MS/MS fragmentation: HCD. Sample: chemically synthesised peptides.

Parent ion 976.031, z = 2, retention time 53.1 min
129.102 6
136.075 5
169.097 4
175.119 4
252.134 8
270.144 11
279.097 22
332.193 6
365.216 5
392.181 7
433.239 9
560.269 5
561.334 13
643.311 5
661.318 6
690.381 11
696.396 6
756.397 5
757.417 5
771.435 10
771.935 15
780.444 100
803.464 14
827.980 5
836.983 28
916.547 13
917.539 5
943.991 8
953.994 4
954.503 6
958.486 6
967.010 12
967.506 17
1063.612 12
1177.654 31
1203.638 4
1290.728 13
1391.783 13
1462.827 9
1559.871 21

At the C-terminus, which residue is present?
Lysine, i.e. K.

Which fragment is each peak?
129.102 → y1-H2O
136.075 → imm. Y
169.097 → internal PA
252.134 → internal PAT-H2O
270.144 → internal PAT
279.097 → b2
332.193 → y3
392.181 → b3
433.239 → y4
560.269 → b5
561.334 → y5
643.311 → b6-H2O
661.318 → b6
690.381 → y6
696.396 → y12++
756.397 → b7-H2O
771.435 → y14-H2O++
771.935 → y14-NH3++
780.444 → y14++
803.464 → y7
827.980 → y15-H2O++
836.983 → y15++
916.547 → y8
967.010 → p-H2O++
967.506 → p-NH3++
1063.612 → y9
1177.654 → y10
1290.728 → y11
1391.783 → y12
1462.827 → y13
1559.871 → y14

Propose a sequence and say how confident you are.
YDLPATINFIIEKTGQK [0.99]